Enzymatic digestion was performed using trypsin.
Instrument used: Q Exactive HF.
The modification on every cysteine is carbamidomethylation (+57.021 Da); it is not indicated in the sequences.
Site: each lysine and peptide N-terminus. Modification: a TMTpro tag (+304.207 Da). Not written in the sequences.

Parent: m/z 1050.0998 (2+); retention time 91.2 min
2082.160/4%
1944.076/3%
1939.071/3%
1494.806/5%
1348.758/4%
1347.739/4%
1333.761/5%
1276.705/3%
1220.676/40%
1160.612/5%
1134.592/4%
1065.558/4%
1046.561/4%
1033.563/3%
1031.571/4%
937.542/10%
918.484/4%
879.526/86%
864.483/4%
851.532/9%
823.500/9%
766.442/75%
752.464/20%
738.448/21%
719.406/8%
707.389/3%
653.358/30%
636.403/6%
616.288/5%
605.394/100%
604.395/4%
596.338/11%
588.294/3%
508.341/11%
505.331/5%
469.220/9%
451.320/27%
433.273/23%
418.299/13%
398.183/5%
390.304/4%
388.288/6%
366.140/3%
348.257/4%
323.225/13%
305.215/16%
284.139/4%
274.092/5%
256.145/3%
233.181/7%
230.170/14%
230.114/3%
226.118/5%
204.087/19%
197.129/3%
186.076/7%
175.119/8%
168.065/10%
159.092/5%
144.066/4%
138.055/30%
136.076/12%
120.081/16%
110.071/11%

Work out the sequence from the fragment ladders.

Neutral mass 2098.185 Da (precursor m/z 1050.0998, 2+).

From a start of water plus a proton (19.018), the y ions read from the C-terminal end:
y1 451.320: +432.302 = K(+304.21)
y2 508.341: +57.021 = G
y3 605.394: +97.053 = P
y4 752.464: +147.070 = F
y5 823.500: +71.036 = A
y6 937.542: +114.042 = N
y8 1220.676: +283.134 = a gap (could be P + W, in either order)
y9 1333.761: +113.085 = L/I
Delta (MH+ - last y): 765.43 = an unread stretch

b series read N-terminus first; origin at a proton (1.007):
b1 433.273: +432.266 = Q with the terminal +304.21
b2 596.338: +163.065 = Y
b3 653.358: +57.020 = G
b4 766.442: +113.084 = L/I
b5 879.526: +113.084 = L/I
b(n) 1276.705: +397.179 = an unread stretch
b(n) 1347.739: +71.034 = A
b(n) 1494.806: +147.067 = F
Between the last b ion and the whole peptide (MH+ - H2O): 586.38 = an unread stretch

Partial sequence: QYGLL<283.134>NAFPGK. Each L may be isoleucine.

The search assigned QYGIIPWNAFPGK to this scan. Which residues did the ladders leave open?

PW weighs 283.132, for the gap of 283.134.
Calculated mass 2098.186 Da; observed 2098.185 Da.

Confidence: high, 99%
Fragment annotation: 605.394 y3, 879.526 b5, 766.442 b4, 1220.676 y8, 653.358 b3, 451.320 y1, 433.273 b1, 738.448 a4, 752.464 y4, 305.215 intact tag, 120.081 F immonium, 136.076 Y immonium, 508.341 y2, 596.338 b2, 937.542 y6, 823.500 y5, 851.532 a5, 469.220 internal-PWNA, 398.183 internal-PWN, 159.092 W immonium, 1333.761 y9, 616.288 internal-PWNAF, 1494.806 b10, 284.139 internal-PW, 1347.739 b9, 256.145 internal-PW-CO, 1276.705 b8